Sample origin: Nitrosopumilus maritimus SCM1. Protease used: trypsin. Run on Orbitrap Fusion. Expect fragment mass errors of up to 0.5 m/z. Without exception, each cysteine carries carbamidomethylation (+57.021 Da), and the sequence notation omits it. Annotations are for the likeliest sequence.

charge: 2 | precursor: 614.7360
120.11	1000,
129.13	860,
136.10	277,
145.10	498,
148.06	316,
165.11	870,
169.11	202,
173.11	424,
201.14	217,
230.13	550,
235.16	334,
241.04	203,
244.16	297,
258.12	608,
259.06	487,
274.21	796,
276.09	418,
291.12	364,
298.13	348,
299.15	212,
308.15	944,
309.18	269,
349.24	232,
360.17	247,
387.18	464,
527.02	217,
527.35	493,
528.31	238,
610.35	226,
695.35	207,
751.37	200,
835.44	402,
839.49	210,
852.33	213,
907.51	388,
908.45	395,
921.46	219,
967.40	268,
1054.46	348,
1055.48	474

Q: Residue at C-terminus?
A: That is glutamate (E).

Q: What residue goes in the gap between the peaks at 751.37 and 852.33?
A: The spacing of 100.96 matches threonine (T), whose residue mass is 101.05.

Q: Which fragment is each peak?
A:
148.06: y1 +E
276.09: y2 +Q
695.35: y6
921.46: y8 +PE
308.15: b2 +FC
751.37: b6
852.33: b7 +T
360.17: y3-NH3
387.18: b3-H2O

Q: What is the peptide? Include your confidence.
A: FCPECGTTQE
Probability: 0.99

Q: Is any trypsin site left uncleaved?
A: None present.

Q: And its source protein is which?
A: Zinc-ribbon domain-containing protein (Nmar_0211, A9A2X9), residues 110 to 119.